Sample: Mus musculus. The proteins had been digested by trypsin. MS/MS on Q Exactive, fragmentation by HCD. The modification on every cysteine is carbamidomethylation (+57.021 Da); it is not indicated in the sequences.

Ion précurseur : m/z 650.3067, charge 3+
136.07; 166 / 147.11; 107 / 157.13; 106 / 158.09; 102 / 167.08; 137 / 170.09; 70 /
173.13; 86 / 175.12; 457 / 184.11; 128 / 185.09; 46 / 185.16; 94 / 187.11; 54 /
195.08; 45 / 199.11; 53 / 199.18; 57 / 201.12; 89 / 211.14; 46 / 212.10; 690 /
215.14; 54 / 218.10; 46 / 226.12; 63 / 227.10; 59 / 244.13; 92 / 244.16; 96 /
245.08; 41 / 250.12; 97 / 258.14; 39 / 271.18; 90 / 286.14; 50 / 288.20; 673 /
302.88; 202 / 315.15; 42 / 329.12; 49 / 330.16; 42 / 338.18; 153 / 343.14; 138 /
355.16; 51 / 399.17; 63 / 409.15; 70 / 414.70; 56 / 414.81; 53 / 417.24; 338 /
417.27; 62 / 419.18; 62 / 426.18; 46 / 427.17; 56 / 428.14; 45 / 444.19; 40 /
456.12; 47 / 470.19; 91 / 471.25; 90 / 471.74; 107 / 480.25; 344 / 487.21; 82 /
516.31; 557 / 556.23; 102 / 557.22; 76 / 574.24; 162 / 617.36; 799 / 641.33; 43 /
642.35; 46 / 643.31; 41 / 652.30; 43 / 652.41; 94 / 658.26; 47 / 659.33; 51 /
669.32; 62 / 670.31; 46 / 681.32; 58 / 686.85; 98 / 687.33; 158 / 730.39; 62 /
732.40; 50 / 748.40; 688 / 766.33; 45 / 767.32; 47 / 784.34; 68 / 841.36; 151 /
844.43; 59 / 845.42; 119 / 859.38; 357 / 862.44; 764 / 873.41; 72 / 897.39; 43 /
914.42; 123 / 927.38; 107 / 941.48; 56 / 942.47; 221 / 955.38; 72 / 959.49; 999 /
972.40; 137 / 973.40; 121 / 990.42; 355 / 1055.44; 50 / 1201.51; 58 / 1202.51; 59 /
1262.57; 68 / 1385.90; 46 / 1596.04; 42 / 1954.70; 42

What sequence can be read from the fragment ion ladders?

Precursor at m/z 650.3067 and 3+, hence neutral mass 1947.898 Da.

y series (read from the C-terminus; start 19.018, water plus a proton):
y1 175.12: +156.10 = R
y2 288.20: +113.08 = L/I
y3 417.24: +129.04 = E
y4 516.31: +99.07 = V
y5 617.36: +101.05 = T
y6 748.40: +131.04 = M
y7 862.44: +114.04 = N
y8 959.49: +97.05 = P
y? 1262.57: +303.08 = unidentified residues
What is left from the last y ion to MH+: 686.34 = unidentified residues

We read the b series from the N-terminus, starting from a proton (1.007):
b2 244.13: +243.12 = possibly D + K, or R + S (order not shown)
b4 487.21: +243.08 = possibly D + Q, or E + N (order not shown)
b5 574.24: +87.03 = S
b6 687.33: +113.09 = L/I
b8 859.38: +172.05 = possibly D + G (order not shown)
b9 990.42: +131.04 = M
b11 1201.51: +211.09 = possibly N + P (order not shown)

Together the steps give <gap 243.12><gap 243.08>SL<gap 172.05>MPNMTVELR, with each open stretch written as its mass. L is written for L/I.

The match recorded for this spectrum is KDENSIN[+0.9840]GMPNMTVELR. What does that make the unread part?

KD weighs 243.122, for the gap of 243.12.
EN weighs 243.086, for the gap of 243.08.
N[+0.9840]G weighs 172.048, for the gap of 172.05.
The peptide's calculated mass is 1947.903 Da.

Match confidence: 95%
Ions assigned:
158.09	y(1)-NH3
173.13	internal SI-CO
175.12	y(1)
184.11	internal PN-CO
201.12	internal SI
212.10	internal PN
226.12	b(2)-H2O
227.10	b(2)-NH3
244.13	b(2)
245.08	internal DE
271.18	y(2)-NH3
286.14	internal IN[+0.9840]G
288.20	y(2)
330.16	internal TVE
343.14	internal MPN
355.16	b(3)-H2O
417.24	y(3)
444.19	internal PNMT
470.19	b(4)-NH3
471.25	y(8)-H2O 2+
471.74	y(8)-NH3 2+
480.25	y(8) 2+
487.21	b(4)
516.31	y(4)
556.23	b(5)-H2O
557.22	b(5)-NH3
574.24	b(5)
617.36	y(5)
659.33	a(6)
669.32	b(6)-H2O
670.31	b(6)-NH3
687.33	b(6)
730.39	y(6)-H2O
748.40	y(6)
784.34	b(7)-H2O
841.36	b(8)-H2O
844.43	y(7)-H2O
845.42	y(7)-NH3
859.38	b(8)
862.44	y(7)
941.48	y(8)-H2O
942.47	y(8)-NH3
959.49	y(8)
972.40	b(9)-H2O
973.40	b(9)-NH3
990.42	b(9)
1201.51	b(11)
1202.51	b(11) isotope
1262.57	y(11)